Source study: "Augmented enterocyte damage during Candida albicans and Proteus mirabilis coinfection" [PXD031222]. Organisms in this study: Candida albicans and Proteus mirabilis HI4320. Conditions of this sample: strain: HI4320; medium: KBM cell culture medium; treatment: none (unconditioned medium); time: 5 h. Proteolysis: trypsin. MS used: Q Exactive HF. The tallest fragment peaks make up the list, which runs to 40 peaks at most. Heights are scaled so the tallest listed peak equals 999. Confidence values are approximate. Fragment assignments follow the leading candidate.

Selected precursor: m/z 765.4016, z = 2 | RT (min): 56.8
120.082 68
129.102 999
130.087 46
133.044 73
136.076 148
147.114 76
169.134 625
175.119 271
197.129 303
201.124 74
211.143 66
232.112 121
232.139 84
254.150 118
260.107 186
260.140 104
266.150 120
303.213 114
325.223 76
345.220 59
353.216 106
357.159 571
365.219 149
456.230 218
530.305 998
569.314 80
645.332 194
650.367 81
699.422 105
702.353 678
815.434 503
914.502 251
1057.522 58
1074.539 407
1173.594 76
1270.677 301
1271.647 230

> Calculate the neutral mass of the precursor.
In daltons, 1528.789, from (m/z − 1.00728) × 2.

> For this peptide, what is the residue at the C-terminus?
R = arginine.

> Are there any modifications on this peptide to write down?
Affirmative: carbamidomethylation on C5 and deamidation on N9.

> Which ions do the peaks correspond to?
175.119 -> y1+, 232.139 -> y2+, 345.220 -> y3+, 530.305 -> y5+, 645.332 -> y6+, 702.353 -> y7+, 815.434 -> y8+, 914.502 -> y9+, 1074.539 -> y10+, 1173.594 -> y11+, 1270.677 -> y12+, 260.140 -> b2+, 1057.522 -> b10+, 169.134 -> internal PV-CO, 197.129 -> internal PV, 232.112 -> internal VC[Carbamidomethyl]-CO, 260.107 -> internal VC[Carbamidomethyl], 325.223 -> internal KPV, 357.159 -> internal PVC[Carbamidomethyl], 456.230 -> internal PVC[Carbamidomethyl]V, 569.314 -> internal PVC[Carbamidomethyl]VL, 133.044 -> immonium C(cam)

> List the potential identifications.
MKPVC[Carbamidomethyl]VLGN[Deamidated]GQLGR
Reliability: secure, 98%